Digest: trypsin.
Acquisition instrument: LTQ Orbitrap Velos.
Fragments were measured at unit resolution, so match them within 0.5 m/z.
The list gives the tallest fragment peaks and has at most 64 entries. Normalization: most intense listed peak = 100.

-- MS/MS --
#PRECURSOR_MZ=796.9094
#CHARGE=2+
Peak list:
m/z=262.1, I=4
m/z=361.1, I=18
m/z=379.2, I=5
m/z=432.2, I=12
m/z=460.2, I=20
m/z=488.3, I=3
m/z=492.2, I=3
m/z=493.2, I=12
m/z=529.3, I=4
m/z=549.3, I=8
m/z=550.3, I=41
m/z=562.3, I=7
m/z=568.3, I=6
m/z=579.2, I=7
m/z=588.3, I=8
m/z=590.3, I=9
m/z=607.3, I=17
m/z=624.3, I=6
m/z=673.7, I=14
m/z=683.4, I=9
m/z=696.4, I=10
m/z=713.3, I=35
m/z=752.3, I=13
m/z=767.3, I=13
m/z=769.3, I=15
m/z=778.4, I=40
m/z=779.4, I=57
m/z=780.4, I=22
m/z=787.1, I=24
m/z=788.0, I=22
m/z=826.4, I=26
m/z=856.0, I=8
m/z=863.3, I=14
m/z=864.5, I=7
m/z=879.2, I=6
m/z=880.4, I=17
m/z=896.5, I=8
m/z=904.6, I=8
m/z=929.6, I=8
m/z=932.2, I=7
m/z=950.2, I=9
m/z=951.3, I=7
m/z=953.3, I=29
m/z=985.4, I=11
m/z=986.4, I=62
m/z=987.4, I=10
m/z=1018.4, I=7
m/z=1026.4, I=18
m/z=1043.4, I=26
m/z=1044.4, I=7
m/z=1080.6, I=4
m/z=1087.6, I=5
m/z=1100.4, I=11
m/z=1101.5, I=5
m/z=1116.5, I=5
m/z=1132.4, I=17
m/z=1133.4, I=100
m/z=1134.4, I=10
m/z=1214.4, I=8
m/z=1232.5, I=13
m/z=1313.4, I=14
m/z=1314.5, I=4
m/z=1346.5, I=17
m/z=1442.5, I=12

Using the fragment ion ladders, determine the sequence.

Precursor m/z 796.9094 at 2+ works out to 1591.804 Da neutral mass.

From the C-terminus, the y series, with water plus one proton (19.018) as its origin:
y 379.2: +360.2 = an open gap
y 493.2: +114.0 = N
y 550.3: +57.1 = G
y 713.3: +163.0 = Y
y 826.4: +113.1 = L/I
y 986.4: +160.0 = C(+57.02)
y 1133.4: +147.0 = F
y 1232.5: +99.1 = V
y 1346.5: +114.0 = N
Delta mass, final y ion to intact peptide (MH+): 246.3 = a gap that fits D + M, or F + V, or M(+15.99) + V (order open)

b ions, from the N-terminus, starting at a proton (1.007):
b 361.1: +360.1 = an open gap
b 460.2: +99.1 = V
b 607.3: +147.1 = F
b 767.3: +160.0 = C(+57.02)
b 880.4: +113.1 = L/I
b 1043.4: +163.0 = Y
b 1100.4: +57.0 = G
b 1214.4: +114.0 = N
b 1313.4: +99.0 = V
b 1442.5: +129.1 = E
Delta (MH+ - H2O - last b): 132.3 = an open gap

That gives {246.3}NVFC[Carbamidomethyl]LYGNVE{132.3}; these steps do not settle the rest. Read L as L or I.

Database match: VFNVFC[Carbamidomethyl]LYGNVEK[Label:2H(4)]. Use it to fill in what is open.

The gap of 246.3 is VF, calculated 246.137.
The gap of 132.3 is K[Label:2H(4)], calculated 132.120.
The peptide's calculated mass is 1591.801 Da.

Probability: 0.99
What each peak is: 379.2 [y3 +VEK[Label:2H(4)]], 493.2 [y4 +N], 550.3 [y5 +G], 713.3 [y6 +Y], 826.4 [y7 +L], 986.4 [y8 +C[Carbamidomethyl]], 1133.4 [y9 +F], 1232.5 [y10 +V], 1346.5 [y11 +N], 361.1 [b3 +VFN], 460.2 [b4 +V], 607.3 [b5 +F], 767.3 [b6 +C[Carbamidomethyl]], 880.4 [b7 +L], 1043.4 [b8 +Y], 1100.4 [b9 +G], 1214.4 [b10 +N], 1313.4 [b11 +V], 1442.5 [b12 +E], 262.1 [y2-H2O], 1116.5 [y9-NH3], 590.3 [b5-NH3], 863.3 [b7-NH3], 1026.4 [b8-NH3], 432.2 [a4], 579.2 [a5], 987.4 [y8 isotope], 1044.4 [b8 isotope], 1101.5 [b9 isotope], 1134.4 [y9 isotope], 1314.5 [b11 isotope]